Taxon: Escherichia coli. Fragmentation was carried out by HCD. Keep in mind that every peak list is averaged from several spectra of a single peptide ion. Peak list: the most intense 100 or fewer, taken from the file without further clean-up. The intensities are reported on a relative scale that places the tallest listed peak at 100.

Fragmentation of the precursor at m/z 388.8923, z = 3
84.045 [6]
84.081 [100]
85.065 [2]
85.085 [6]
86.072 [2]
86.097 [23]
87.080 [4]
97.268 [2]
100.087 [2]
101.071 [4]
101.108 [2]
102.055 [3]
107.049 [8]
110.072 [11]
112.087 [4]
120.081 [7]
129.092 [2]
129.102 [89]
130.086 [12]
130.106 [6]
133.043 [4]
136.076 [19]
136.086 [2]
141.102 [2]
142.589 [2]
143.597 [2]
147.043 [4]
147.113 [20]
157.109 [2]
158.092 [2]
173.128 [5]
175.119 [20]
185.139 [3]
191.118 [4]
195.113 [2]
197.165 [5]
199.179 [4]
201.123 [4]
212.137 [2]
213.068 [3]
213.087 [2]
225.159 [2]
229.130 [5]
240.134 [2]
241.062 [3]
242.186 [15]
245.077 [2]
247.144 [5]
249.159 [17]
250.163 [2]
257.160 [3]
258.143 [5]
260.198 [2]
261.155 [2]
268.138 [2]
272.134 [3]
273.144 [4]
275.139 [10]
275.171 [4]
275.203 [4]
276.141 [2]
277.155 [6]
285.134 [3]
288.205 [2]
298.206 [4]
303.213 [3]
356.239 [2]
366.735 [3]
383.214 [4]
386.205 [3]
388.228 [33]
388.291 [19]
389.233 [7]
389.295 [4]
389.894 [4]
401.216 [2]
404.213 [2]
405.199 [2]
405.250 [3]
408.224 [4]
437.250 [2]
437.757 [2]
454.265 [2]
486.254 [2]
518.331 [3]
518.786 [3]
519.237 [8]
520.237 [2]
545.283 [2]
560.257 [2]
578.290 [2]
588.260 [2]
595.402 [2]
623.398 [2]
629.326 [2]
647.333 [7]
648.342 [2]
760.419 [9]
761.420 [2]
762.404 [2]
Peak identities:
- imm E-H2O, 84.045
- imm K-NH3, 84.081
- imm K-NH3 iso1, 85.085
- imm L/I, 86.097
- imm Q, 101.071
- a1, 101.108
- imm E, 102.055
- y1-H2O, 129.102
- y1-NH3, 130.086
- y1-H2O iso1, 130.106
- imm Y, 136.076
- y1, 147.113
- y2-H2O, 257.160
- y2-NH3, 258.143
- b2-NH3, 275.139
- y2, 275.171
- b2-NH3 iso1, 276.141
- precursor-NH3^3, 383.214
- y3-H2O, 386.205
- y3, 404.213
- b3, 405.250
- y7^2, 437.250
- y7^2 iso1, 437.757
- internal-IKDE, 486.254
- b4, 518.331
- y8^2, 518.786
- y4, 519.237
- y4 iso1, 520.237
- y5-H2O, 629.326
- y5, 647.333
- y5 iso1, 648.342
- y6, 760.419
- y6 iso1, 761.420
Peptide candidates:
#1 KYIIKDEQK, 99%
Elemental formula: C53H89N13O16
Calculated mass: 1163.6550 Da
Protein match: Uncharacterized protein YejA (yejA, P33913)
Protein positions: 292-300